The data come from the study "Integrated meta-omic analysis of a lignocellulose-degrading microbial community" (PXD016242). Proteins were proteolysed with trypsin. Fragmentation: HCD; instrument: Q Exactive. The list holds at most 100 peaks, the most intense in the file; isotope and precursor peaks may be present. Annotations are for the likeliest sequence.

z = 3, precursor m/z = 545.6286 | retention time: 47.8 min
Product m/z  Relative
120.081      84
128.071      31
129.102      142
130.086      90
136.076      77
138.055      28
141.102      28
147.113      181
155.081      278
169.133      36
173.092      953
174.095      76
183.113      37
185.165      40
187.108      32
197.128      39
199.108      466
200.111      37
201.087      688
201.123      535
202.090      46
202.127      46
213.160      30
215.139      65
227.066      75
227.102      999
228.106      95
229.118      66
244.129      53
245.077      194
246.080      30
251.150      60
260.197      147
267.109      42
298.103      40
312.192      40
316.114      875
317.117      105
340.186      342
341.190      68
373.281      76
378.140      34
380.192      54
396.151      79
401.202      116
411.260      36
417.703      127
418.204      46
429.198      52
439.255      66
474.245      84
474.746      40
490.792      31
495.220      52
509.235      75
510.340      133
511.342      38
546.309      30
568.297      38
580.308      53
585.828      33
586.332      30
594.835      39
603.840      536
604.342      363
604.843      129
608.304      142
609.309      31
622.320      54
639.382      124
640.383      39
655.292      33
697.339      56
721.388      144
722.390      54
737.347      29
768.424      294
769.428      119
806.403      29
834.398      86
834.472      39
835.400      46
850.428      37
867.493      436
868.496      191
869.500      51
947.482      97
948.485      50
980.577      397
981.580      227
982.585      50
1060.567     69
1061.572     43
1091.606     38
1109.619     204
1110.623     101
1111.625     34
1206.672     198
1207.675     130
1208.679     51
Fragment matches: nothing assigned
Interpretation: not identified